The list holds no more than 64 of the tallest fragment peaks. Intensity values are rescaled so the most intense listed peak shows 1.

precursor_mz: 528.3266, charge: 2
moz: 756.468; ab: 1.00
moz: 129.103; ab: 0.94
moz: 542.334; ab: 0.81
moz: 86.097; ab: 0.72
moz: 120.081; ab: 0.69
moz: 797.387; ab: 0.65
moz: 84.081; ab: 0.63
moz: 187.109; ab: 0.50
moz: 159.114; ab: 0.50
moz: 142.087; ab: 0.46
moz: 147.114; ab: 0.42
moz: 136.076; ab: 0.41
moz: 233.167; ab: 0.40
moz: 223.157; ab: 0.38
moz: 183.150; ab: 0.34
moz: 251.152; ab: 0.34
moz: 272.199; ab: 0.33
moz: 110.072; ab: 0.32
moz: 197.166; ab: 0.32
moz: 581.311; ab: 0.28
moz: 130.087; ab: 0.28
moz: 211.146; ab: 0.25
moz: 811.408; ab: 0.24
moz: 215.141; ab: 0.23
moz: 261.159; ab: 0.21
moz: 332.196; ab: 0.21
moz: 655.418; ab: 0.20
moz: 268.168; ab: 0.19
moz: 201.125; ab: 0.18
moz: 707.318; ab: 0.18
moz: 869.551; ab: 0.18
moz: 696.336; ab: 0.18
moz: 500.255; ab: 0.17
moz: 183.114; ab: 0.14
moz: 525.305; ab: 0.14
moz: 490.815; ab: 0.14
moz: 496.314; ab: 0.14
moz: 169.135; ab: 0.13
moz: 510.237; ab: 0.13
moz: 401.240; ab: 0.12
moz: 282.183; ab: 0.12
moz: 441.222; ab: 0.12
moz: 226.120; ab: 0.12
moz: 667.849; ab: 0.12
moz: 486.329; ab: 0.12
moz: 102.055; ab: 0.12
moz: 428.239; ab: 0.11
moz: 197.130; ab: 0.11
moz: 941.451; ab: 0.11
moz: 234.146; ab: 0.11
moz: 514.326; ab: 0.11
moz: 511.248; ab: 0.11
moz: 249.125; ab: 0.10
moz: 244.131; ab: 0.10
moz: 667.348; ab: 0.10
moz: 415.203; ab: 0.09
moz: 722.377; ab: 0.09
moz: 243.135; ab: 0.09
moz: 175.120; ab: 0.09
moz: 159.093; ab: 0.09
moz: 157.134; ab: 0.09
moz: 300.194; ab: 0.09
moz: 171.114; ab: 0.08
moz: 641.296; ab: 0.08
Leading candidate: K[Carboxymethyl]ITLPIANK
Match probability: 0.75
Annotation:
m/z 756.468: y(7)
m/z 129.103: y(1)-18
m/z 542.334: y(5)
m/z 86.097: immonium L/I
m/z 84.081: immonium K-17
m/z 159.114: a(1)
m/z 147.114: y(1)
m/z 272.199: a(2)
m/z 130.087: y(1)-17
m/z 261.159: y(2)
m/z 332.196: y(3)
m/z 655.418: y(6)
m/z 869.551: y(8)
m/z 525.305: y(5)-17
m/z 496.314: b(4)-18
m/z 401.240: b(3)
m/z 282.183: b(2)-18
m/z 486.329: a(4)
m/z 514.326: b(4)
m/z 244.131: y(2)-17
m/z 300.194: b(2)

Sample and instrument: The specimen is from Prevotella intermedia ATCC 25611 = DSM 20706. Conditions of this sample: strain: ATCC 25611. The sample was digested using trypsin. The spectra were recorded on Orbitrap Fusion Lumos.